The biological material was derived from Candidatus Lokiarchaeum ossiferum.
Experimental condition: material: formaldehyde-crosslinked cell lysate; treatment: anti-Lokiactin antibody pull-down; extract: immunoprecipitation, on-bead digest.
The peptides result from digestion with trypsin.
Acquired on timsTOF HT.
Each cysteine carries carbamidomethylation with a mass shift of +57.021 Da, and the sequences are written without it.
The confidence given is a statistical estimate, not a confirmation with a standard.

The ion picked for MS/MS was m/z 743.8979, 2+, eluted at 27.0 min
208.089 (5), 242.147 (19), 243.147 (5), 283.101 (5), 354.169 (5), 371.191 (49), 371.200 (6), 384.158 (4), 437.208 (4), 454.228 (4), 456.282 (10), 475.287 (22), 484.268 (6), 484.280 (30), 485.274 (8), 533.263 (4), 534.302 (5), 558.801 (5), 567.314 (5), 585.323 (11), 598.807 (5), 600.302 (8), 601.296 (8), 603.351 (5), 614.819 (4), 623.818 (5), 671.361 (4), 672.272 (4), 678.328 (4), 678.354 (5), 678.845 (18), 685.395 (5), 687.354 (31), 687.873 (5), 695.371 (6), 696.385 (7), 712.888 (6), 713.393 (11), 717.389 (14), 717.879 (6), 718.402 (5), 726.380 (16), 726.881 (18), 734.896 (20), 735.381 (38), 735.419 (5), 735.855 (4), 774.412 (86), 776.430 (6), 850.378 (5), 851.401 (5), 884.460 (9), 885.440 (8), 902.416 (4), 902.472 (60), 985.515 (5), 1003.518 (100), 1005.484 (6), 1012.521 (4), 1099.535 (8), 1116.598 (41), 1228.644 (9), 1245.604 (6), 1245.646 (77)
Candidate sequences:
  LQELTQGNQSLQK | 99%
Modified residues: none
Chemical formula: C62H107N19O23
Monoisotopic mass: 1485.7787 Da
Mass error: +1.7 ppm
Backbone bonds with an ion: 10 of 12
Protein's organism: Candidatus Lokiarchaeum
Fragment annotation: 475.287 y4, 603.351 y5, 717.389 y6, 774.412 y7, 902.472 y8, 1003.518 y9, 1116.598 y10, 558.801 y10^2, 1245.646 y11, 687.354 y12^2, 242.147 b2, 371.191 b3, 484.280 b4, 585.323 b5, 713.393 b6, 884.460 b8, 1012.521 b9, 1099.535 b10, 885.440 y8-17, 985.515 y9-18, 614.819 y11-17^2, 678.354 y12-18^2, 678.845 y12-17^2, 354.169 b3-17, 567.314 b5-18, 695.371 b6-18, 456.282 a4, 734.896 prec-18^2, 735.381 prec-17^2